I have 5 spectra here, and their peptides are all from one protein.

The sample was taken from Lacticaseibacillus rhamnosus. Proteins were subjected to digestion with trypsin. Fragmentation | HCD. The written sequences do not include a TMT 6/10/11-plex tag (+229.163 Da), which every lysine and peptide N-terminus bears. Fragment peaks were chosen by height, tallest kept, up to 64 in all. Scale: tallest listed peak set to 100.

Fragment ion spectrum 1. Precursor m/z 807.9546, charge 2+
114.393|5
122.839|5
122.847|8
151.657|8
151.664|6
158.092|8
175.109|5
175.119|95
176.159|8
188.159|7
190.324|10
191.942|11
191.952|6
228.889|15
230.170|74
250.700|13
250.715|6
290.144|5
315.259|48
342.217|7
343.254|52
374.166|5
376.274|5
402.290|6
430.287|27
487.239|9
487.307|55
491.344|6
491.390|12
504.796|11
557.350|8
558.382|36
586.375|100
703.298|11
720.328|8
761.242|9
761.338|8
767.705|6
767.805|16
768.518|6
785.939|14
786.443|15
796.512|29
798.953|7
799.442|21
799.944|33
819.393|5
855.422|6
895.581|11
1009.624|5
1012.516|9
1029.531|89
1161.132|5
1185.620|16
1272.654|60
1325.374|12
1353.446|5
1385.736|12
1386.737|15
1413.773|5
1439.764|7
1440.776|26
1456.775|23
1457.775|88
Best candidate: ISGVPIVNNTTDR
Reliability: confident
Explained peaks: 586.38 -> b4, 175.12 -> y1, 1029.53 -> y9, 230.17 -> tag ion, 1272.65 -> y12, 487.31 -> b3, 343.25 -> b1, 315.26 -> a1, 558.38 -> a4, 799.94 -> parent-NH3 2+ iso1, 796.51 -> b6, 430.29 -> b2, 1440.78 -> b12, 799.44 -> parent-NH3 2+, 1185.62 -> y11, 895.58 -> b7, 703.30 -> y6-NH3, 720.33 -> y6, 158.09 -> y1-NH3, 798.95 -> parent-H2O 2+, 402.29 -> a2, 768.52 -> a6, 1009.62 -> b8, 819.39 -> y7, 374.17 -> y3-NH3, 290.14 -> y2

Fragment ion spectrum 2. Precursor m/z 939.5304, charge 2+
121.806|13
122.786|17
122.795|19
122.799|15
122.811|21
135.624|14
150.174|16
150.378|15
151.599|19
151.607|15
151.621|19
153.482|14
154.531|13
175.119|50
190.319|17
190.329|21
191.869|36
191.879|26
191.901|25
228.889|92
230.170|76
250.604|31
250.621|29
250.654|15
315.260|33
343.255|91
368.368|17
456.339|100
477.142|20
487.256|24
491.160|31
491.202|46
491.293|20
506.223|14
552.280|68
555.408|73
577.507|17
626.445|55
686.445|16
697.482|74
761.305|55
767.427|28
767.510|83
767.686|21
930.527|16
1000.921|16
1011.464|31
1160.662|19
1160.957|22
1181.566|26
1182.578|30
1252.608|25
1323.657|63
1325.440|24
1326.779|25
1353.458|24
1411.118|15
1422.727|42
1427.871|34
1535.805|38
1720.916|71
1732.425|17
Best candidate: LLVAAAVGVTSDTFER
Reliability: confident
Explained peaks: 456.34 -> b2, 343.26 -> b1, 230.17 -> tag ion, 697.48 -> b5, 555.41 -> b3, 552.28 -> y4, 1323.66 -> y13, 626.45 -> b4, 175.12 -> y1, 1422.73 -> y14, 1535.81 -> y15, 315.26 -> a1, 1252.61 -> y12, 1326.78 -> b12, 930.53 -> parent-H2O 2+

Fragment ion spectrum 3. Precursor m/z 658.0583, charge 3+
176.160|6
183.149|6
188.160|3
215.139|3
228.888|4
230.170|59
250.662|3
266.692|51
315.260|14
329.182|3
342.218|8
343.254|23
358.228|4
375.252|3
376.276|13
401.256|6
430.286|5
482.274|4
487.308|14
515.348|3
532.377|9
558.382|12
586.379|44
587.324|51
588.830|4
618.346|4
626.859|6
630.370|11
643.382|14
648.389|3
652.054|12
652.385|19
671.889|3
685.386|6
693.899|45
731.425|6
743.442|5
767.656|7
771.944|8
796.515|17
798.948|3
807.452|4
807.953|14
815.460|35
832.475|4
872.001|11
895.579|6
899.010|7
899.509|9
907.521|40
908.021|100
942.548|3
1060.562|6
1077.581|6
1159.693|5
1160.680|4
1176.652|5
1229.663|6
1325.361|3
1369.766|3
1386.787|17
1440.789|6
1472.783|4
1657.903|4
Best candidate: ISGVPIVNNTTDRK
Reliability: confident
Explained peaks: 230.17 -> tag ion, 266.69 -> y2 2+, 693.90 -> y10 2+, 586.38 -> b4, 815.46 -> y13 2+, 343.25 -> b1, 652.39 -> parent-NH3 3+, 1386.79 -> y10, 796.52 -> b6, 315.26 -> a1, 487.31 -> b3, 376.28 -> y1, 652.05 -> parent-H2O 3+, 558.38 -> a4, 532.38 -> y2, 771.94 -> y12 2+, 1440.79 -> b12, 731.43 -> y4-NH3, 1060.56 -> y7-NH3, 685.39 -> y10-NH3 2+, 1077.58 -> y7, 895.58 -> b7, 430.29 -> b2, 1176.65 -> y8, 482.27 -> y6 2+, 588.83 -> y8 2+, 832.48 -> y5-NH3, 515.35 -> y2-NH3, 798.95 -> b13 2+, 1369.77 -> y10-NH3

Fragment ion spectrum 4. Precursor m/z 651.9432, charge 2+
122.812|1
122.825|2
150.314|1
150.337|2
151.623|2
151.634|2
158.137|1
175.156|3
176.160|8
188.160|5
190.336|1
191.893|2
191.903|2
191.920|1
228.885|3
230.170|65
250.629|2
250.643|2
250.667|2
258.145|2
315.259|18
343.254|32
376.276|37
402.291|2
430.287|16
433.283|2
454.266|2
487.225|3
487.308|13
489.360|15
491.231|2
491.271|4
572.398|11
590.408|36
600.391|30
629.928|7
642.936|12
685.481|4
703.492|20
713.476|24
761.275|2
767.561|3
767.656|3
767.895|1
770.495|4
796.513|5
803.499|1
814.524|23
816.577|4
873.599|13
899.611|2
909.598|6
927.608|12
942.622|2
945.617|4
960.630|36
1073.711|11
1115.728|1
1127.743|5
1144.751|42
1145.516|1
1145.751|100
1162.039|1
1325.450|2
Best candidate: LSGLITIK
Reliability: confident
Explained peaks: 230.17 -> tag ion, 376.28 -> y1, 960.63 -> y7, 590.41 -> y3, 343.25 -> b1, 600.39 -> b4, 713.48 -> b5, 814.52 -> b6, 703.49 -> y4, 315.26 -> a1, 430.29 -> b2, 489.36 -> y2, 487.31 -> b3, 873.60 -> y6, 642.94 -> parent-H2O 2+, 927.61 -> b7, 572.40 -> y3-H2O, 909.60 -> b7-H2O, 796.51 -> b6-H2O, 816.58 -> y5, 685.48 -> y4-H2O, 942.62 -> y7-H2O, 899.61 -> a7, 402.29 -> a2, 258.15 -> SGL internal

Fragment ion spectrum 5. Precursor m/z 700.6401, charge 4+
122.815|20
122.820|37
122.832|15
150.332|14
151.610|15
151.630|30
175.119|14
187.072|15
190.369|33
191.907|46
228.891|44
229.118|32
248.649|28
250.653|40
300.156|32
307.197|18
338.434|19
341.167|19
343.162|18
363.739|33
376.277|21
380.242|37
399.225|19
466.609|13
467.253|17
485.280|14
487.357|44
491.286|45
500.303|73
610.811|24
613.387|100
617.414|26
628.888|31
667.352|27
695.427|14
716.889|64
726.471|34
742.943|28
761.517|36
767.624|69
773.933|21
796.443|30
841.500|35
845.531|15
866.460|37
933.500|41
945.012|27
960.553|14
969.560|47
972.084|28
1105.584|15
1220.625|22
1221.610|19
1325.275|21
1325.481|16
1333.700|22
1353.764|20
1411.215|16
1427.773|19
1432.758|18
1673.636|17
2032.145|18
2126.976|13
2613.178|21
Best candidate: AQALLDAGVDAIVIDTAHGHSAGVIR
Reliability: confident
Explained peaks: 613.39 -> b4, 500.30 -> b3, 716.89 -> y14 2+, 969.56 -> b8, 933.50 -> y9, 866.46 -> y17 2+, 841.50 -> b6, 726.47 -> b5, 300.16 -> LDA internal, 796.44 -> y8, 667.35 -> y13 2+, 610.81 -> y12 2+, 1333.70 -> y13, 1220.63 -> y12, 399.23 -> VDAI internal, 343.16 -> DAGV internal, 1432.76 -> y14, 467.25 -> y9 2+, 1105.58 -> y11, 175.12 -> y1

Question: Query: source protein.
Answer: Inosine-5'-monophosphate dehydrogenase (guaB, A0AAC9M2A7).

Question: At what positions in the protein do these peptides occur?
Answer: ISGVPIVNNTTDR (122-134), ISGVPIVNNTTDRK (122-135), LSGLITIK (197-204), LLVAAAVGVTSDTFER (223-238), AQALLDAGVDAIVIDTAHGHSAGVIR (239-264).

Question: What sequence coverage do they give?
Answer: Coverage = 64/495 residues = 13%.